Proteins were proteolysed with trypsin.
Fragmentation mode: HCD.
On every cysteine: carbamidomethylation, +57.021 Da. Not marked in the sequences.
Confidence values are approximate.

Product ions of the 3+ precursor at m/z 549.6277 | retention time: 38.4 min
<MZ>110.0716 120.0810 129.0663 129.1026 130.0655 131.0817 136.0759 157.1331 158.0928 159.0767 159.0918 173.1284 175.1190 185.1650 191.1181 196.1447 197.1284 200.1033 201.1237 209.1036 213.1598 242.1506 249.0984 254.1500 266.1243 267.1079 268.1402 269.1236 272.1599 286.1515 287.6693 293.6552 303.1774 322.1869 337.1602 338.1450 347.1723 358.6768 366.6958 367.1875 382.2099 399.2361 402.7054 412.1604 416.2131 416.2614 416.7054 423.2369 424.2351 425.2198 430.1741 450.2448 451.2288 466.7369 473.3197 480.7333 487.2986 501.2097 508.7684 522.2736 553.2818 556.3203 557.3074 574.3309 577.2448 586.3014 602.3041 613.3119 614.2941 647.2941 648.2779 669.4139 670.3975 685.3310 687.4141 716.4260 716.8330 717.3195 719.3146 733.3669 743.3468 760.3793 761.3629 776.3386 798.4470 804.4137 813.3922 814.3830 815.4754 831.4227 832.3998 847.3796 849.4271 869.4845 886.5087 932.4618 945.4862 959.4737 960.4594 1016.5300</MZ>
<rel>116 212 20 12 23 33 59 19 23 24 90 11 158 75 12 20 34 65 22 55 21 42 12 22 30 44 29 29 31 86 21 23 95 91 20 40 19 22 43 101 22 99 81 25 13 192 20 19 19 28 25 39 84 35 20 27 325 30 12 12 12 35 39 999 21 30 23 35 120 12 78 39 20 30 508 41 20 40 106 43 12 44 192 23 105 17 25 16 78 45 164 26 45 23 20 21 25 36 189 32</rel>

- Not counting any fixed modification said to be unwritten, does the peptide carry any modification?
  Yes, modified as follows: deamidation on Q4.

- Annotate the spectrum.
  175.1190 -> y1 +R, 303.1774 -> y2 +Q, 416.2614 -> y3 +L, 487.2986 -> y4 +A, 574.3309 -> y5 +S, 287.6693 -> y5++, 687.4141 -> y6 +L, 815.4754 -> y7 +Q, 886.5087 -> y8 +A, 322.1869 -> b3 +IAH, 451.2288 -> b4 +Q[+0.9840], 614.2941 -> b5 +Y, 761.3629 -> b6 +F, 832.3998 -> b7 +A, 416.7054 -> b7++, 960.4594 -> b8 +Q, 480.7333 -> b8++, 158.0928 -> y1-NH3, 286.1515 -> y2-NH3, 399.2361 -> y3-NH3, 556.3203 -> y5-H2O, 557.3074 -> y5-NH3, 798.4470 -> y7-NH3, 869.4845 -> y8-NH3, 743.3468 -> b6-H2O, 814.3830 -> b7-H2O, 157.1331 -> a2, 423.2369 -> a4, 586.3014 -> a5, 733.3669 -> a6, 932.4618 -> a8, 131.0817 -> int(SA-CO), 159.0767 -> int(SA), 173.1284 -> int(LS-CO), 200.1033 -> int(AQ), 201.1237 -> int(LS), 209.1036 -> int(AH), 242.1506 -> int(QL), 254.1500 -> int(LSA-H2O), 267.1079 -> int(HQ[+0.9840]), 272.1599 -> int(LSA), 338.1450 -> int(AHQ[+0.9840]), 347.1723 -> int(FAQ), 430.1741 -> int(HQ[+0.9840]Y), 501.2097 -> int(AHQ[+0.9840]Y), 577.2448 -> int(HQ[+0.9840]YF), 110.0716 -> imm(H), 120.0810 -> imm(F), 136.0759 -> imm(Y)

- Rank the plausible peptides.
  - IAHQ[+0.9840]YFAQLSALQR: 99%

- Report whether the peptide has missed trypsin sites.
  Missed cleavages: none.

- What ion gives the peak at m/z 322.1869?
  m/z 322.1869 is identified as b3, representing the first 3 residues (IAH), charge 1+.